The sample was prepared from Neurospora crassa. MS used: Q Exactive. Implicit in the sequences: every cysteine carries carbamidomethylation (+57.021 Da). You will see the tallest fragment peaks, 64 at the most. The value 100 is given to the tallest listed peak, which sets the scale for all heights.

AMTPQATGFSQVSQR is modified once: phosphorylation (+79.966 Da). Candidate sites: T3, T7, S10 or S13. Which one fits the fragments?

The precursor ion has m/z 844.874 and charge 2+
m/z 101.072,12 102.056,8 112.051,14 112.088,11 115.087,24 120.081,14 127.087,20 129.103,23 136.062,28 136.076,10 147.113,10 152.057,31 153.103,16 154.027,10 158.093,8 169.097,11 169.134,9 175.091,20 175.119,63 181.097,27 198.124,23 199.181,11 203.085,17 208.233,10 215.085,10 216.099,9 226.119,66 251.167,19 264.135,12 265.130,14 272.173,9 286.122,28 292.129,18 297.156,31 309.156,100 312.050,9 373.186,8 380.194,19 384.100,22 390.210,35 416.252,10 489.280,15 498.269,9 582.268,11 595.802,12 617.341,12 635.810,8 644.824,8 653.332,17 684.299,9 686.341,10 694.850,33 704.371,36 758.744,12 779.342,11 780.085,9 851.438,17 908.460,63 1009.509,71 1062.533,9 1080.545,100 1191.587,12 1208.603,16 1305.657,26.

On the basis of y9 at 1009.509, y10 at 1080.545 and y12 at 1305.657, the site that fits is T3, not T7. ion(s): y8 at 908.460, y9 at 1009.509 and y10 at 1080.545 | fits: T3 | does not fit: S10. Evidence: y8 at 908.460, y9 at 1009.509 and y10 at 1080.545. Fits T3. Does not fit S13. Result: site T3, AMT(+79.97)PQATGFSQVSQR.

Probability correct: 99%
Peak labels:
- Imm-Q, 101.072
- Imm-R-NH3, 112.088
- Imm-F, 120.081
- y1-NH3, 158.093
- a2, 175.091
- y1, 175.119
- internal PQ-CO, 198.124
- b2, 203.085
- internal SQ, 216.099
- internal PQ, 226.119
- b3-H3PO4, 286.122
- internal GFS, 292.129
- internal PQA, 297.156
- y3-NH3, 373.186
- b3, 384.100
- y3, 390.210
- y4, 489.280
- b6-H3PO4, 582.268
- y11-H2O++, 595.802
- y5, 617.341
- y12-NH3++, 644.824
- y12++, 653.332
- y13-H3PO4++, 694.850
- y6, 704.371
- y7, 851.438
- y8, 908.460
- y9, 1009.509
- y10-H2O, 1062.533
- y10, 1080.545
- y11-NH3, 1191.587
- y11, 1208.603
- y12, 1305.657